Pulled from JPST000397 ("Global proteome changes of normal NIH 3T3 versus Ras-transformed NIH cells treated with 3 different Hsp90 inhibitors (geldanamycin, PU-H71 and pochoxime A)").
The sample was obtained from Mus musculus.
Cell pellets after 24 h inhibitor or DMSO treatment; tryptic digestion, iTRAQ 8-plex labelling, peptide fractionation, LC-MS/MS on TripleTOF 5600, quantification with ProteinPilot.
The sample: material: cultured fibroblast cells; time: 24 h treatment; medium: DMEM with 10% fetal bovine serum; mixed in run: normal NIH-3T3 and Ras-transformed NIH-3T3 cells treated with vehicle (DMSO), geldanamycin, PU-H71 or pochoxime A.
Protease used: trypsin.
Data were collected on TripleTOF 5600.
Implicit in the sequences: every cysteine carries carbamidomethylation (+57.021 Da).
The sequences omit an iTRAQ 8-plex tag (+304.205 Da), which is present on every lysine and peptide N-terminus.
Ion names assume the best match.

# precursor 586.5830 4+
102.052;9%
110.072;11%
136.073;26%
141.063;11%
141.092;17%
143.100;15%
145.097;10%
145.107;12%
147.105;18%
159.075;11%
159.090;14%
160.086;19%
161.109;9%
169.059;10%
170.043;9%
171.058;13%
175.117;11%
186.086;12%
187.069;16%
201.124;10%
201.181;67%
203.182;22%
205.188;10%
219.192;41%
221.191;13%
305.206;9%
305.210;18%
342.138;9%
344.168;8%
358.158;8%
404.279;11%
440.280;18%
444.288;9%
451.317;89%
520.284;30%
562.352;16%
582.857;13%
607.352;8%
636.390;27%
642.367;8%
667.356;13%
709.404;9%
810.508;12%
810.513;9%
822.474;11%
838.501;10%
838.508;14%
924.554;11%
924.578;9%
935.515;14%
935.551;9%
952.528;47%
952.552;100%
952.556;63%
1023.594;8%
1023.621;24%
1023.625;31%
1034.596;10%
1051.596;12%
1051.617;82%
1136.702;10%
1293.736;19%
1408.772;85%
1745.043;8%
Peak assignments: 451.317 y1+ +K, 636.390 y3+ +GQ, 822.474 y5+ +GE, 935.551 y6+ +L, 838.508 b4+, 952.552 b5+ +N, 1051.617 b6+ +V, 582.857 b7++ +L, 1293.736 b8+ +E, 1408.772 b9+ +D, 562.352 y2-NH3+, 607.352 b2-NH3+, 935.515 b5-NH3+, 1034.596 b6-NH3+, 810.513 a4+, 924.554 a5+, 1023.625 a6+, 358.158 int(LED), 136.073 Imm-Y, 305.210 whole tag
First choice: RYTLNVLEDLGEGQK
Certainty: 99%
Molecular formula: C89[13C]14H171N27[15N]2O32; Calculated mass: 2342.3055 Da; Mass error: -1.1 ppm; Explained intensity: 46%; Protein: Plastin-3 (Pls3, Q99K51); Location: 504-518; Neutral mass: 2342.303 Da; Residues the ladder does not order: R1-L4, G11-E12, G13-Q14